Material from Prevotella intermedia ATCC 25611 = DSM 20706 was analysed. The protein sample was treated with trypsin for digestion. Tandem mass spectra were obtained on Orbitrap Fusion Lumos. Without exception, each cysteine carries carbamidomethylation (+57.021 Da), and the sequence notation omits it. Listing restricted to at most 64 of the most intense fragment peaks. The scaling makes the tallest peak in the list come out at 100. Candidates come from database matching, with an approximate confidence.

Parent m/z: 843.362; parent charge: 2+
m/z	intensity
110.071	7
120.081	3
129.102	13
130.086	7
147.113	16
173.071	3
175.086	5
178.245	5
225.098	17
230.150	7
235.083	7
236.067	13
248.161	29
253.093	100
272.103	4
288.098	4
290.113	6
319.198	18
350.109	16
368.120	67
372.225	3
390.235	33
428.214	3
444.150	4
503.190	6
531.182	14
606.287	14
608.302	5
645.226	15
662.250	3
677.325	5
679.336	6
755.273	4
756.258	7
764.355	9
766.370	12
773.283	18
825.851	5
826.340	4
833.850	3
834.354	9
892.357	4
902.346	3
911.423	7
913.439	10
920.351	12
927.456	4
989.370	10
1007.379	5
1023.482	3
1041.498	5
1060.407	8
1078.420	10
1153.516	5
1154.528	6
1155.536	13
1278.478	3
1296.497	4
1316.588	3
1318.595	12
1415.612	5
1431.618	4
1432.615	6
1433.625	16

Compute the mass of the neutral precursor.
Mass (neutral) 1684.709 Da, computed as (m/z − 1.00728) × 2.

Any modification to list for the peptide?
Yes, this peptide has dioxidation on W10.

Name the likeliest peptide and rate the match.
DHDYNQFSAW(+31.99)AATK
Confidence in the match: fairly high

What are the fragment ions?
m/z 147.113: y1+
m/z 248.161: y2+
m/z 319.198: y3+
m/z 390.235: y4+
m/z 608.302: y5+
m/z 679.336: y6+
m/z 766.370: y7+
m/z 913.439: y8+
m/z 1041.498: y9+
m/z 1155.536: y10+
m/z 1318.595: y11+
m/z 1433.625: y12+
m/z 253.093: b2+
m/z 368.120: b3+
m/z 531.182: b4+
m/z 645.226: b5+
m/z 773.283: b6+
m/z 920.351: b7+
m/z 1007.379: b8+
m/z 1078.420: b9+
m/z 1296.497: b10+
m/z 129.102: y1-H2O+
m/z 130.086: y1-NH3+
m/z 230.150: y2-H2O+
m/z 372.225: y4-H2O+
m/z 1023.482: y9-H2O+
m/z 1415.612: y12-H2O+
m/z 235.083: b2-H2O+
m/z 350.109: b3-H2O+
m/z 755.273: b6-H2O+
m/z 756.258: b6-NH3+
m/z 902.346: b7-H2O+
m/z 989.370: b8-H2O+
m/z 1060.407: b9-H2O+
m/z 1278.478: b10-H2O+
m/z 225.098: a2+
m/z 503.190: a4+
m/z 892.357: a7+
m/z 834.354: prec-H2O++
m/z 290.113: int. AW(+31.99)
m/z 110.071: imm(H)
m/z 120.081: imm(F)

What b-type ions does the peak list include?
b2, b3, b4, b5, b6, b7, b8, b9 and b10.

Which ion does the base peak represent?
Ion: b2+. m/z: 253.093. Corresponds to the first 2 residues (DH), charge 1+.

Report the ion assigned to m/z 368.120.
The peak at m/z 368.120 is assigned to b3+, which represents the first 3 residues (DHD), charge 1+.